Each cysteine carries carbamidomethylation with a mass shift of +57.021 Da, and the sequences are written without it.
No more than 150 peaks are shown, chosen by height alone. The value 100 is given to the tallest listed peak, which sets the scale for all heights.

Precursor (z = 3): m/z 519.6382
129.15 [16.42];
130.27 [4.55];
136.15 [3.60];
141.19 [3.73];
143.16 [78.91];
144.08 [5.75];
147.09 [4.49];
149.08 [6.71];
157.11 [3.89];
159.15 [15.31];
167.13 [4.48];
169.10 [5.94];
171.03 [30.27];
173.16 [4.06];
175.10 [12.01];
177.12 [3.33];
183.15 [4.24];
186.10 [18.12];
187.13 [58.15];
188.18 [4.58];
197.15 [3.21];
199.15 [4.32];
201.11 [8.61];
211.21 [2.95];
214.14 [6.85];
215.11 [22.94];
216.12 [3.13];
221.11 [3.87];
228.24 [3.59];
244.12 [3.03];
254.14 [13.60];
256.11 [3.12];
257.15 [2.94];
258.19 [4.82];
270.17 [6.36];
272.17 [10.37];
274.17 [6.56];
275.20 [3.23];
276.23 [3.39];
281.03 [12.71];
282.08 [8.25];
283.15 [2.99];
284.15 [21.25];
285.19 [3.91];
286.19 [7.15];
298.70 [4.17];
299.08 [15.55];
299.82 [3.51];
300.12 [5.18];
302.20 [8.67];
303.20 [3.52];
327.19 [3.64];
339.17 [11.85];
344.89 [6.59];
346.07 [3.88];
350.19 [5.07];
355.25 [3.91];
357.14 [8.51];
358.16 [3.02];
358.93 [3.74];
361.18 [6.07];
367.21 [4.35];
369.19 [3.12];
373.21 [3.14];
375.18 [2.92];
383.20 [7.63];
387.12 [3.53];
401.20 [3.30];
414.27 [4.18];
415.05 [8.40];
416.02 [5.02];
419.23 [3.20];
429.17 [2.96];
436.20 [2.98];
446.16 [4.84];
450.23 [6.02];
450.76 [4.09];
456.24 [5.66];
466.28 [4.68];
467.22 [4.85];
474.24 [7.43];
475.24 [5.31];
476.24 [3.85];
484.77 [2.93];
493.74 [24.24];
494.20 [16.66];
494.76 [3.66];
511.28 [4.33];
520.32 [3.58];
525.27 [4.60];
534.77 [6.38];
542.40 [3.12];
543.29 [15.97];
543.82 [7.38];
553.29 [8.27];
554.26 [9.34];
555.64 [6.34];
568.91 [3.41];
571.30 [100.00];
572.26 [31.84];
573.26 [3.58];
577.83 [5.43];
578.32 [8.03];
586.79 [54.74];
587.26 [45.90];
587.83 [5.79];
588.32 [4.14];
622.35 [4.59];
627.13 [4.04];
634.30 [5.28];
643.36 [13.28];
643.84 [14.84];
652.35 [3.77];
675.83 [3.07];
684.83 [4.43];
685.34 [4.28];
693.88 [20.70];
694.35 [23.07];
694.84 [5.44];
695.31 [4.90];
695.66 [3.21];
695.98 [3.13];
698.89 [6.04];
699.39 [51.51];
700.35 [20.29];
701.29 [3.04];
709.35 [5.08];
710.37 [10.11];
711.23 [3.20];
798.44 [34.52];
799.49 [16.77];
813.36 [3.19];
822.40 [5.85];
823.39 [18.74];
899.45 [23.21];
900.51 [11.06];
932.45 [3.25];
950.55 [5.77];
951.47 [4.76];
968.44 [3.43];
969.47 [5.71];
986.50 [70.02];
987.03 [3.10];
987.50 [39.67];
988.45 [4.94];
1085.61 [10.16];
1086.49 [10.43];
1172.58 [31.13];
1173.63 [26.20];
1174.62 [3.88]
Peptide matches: {"AVTLSVSTVKPLGER": "99%"}
Theoretical neutral mass: 1555.8934 Da | Mass error: -0.4 ppm | Share of listed intensity explained: 45% | Bond coverage: 10 of 14 | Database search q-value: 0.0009 | Protein: Co-chaperonin GroES (groES, Q10WQ5) | Location: 3-17 | Organism: Trichodesmium erythraeum | Measured neutral mass: 1555.893 Da | Termini: one end was not made by the enzyme
Fragment annotation: 175.10 y1, 361.18 y3, 474.24 y4, 699.39 y6, 798.44 y7, 899.45 y8, 1085.61 y10, 1172.58 y11, 586.79 y11^2+, 643.84 y12^2+, 694.35 y13^2+, 171.03 b2, 272.17 b3, 456.24 y4-H2O, 254.14 b3-H2O, 367.21 b4-H2O, 143.16 a2, 244.12 a3, 493.74 y9^2+ or b10^2+, 543.29 y10^2+ or a6, 553.29 b6-H2O or y5-H2O, 554.26 y5-NH3 or b6-NH3, 571.30 y5 or b6, 986.50 y9 or b10, 700.35 y6 13C, 799.49 y7 13C, 900.51 y8 13C, 1173.63 y11 13C

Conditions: Material from Trichodesmium erythraeum IMS101 was analysed. Sample details: strain: IMS101. For digestion, trypsin was used. Acquisition was done on Orbitrap Fusion. Low-resolution MS/MS; allow 0.5 m/z on fragment masses.